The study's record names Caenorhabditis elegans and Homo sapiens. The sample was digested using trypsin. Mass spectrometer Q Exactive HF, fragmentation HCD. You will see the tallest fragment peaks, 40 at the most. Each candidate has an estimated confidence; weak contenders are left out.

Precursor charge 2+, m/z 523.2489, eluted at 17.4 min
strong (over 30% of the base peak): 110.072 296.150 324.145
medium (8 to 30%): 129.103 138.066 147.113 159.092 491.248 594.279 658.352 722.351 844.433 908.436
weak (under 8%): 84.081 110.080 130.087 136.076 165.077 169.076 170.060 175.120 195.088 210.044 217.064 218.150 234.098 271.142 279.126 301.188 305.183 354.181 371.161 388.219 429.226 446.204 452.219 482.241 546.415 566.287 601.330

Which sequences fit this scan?
HWGGGVM[Oxidation]SAK
Conf.: 99%

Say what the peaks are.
{"84.081": "K-NH3 immonium", "110.072": "H immonium", "129.103": "y1-H2O", "130.087": "y1-NH3", "147.113": "y1", "159.092": "W immonium", "218.150": "y2", "271.142": "internal-GGGV", "296.150": "a2", "305.183": "y3", "324.145": "b2", "371.161": "b7++", "388.219": "y4-CH4SO", "446.204": "y9-NH3++", "452.219": "y4", "491.248": "precursor-CH4SO++", "566.287": "a6", "594.279": "b6", "601.330": "y7-CH4SO", "658.352": "y8-CH4SO", "722.351": "y8", "844.433": "y9-CH4SO", "908.436": "y9"}

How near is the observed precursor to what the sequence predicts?
The error is +2.1 ppm relative to the theoretical m/z of 523.2478.